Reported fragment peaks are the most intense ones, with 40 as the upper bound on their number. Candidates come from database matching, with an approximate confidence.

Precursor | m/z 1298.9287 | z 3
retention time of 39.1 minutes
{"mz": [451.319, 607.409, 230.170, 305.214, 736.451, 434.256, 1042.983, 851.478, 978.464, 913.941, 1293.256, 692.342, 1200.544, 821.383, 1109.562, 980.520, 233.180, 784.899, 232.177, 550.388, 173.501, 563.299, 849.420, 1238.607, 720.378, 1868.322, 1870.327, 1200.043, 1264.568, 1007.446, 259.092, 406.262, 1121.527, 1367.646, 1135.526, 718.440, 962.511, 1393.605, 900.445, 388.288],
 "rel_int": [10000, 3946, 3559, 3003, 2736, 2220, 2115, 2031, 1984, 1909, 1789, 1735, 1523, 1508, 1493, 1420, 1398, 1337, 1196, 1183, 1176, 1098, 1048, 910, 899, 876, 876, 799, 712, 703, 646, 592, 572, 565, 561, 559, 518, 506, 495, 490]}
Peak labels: 451.319 -> y1, 550.388 -> y2, 607.409 -> y3, 736.451 -> y4, 851.478 -> y5, 980.520 -> y6, 1109.562 -> y7, 1238.607 -> y8, 1367.646 -> y9, 434.256 -> b1, 563.299 -> b2, 692.342 -> b3, 821.383 -> b4, 1007.446 -> b6, 720.378 -> b7++, 784.899 -> b8++, 849.420 -> b9++, 913.941 -> b10++, 978.464 -> b11++, 1042.983 -> b12++, 1135.526 -> b14++, 1200.043 -> b15++, 1264.568 -> b16++, 1393.605 -> b18++, 718.440 -> y4-H2O, 962.511 -> y6-H2O, 406.262 -> a1, 1293.256 -> p-NH3+++, 259.092 -> internal EE, 305.214 -> cleaved tag, 1200.544 -> b15++ iso1
Best candidate: (+304.21)-EEEEGEK(+304.21)EEEEEGQEEEEEEDEGVK(+304.21) (firm)
Elemental formula: C141[13C]21H251N31[15N]6O72; Monoisotopic mass: 3893.7643 Da; Share of listed intensity explained: 83%; Source protein: Neurofilament medium polypeptide (Nefm, P12839); Position in protein: 512-536; Taxon: Rattus norvegicus

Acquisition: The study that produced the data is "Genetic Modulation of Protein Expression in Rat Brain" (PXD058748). The biological material was derived from Rattus norvegicus. Protease: trypsin. The instrument was Orbitrap Fusion, and the fragmentation method was HCD.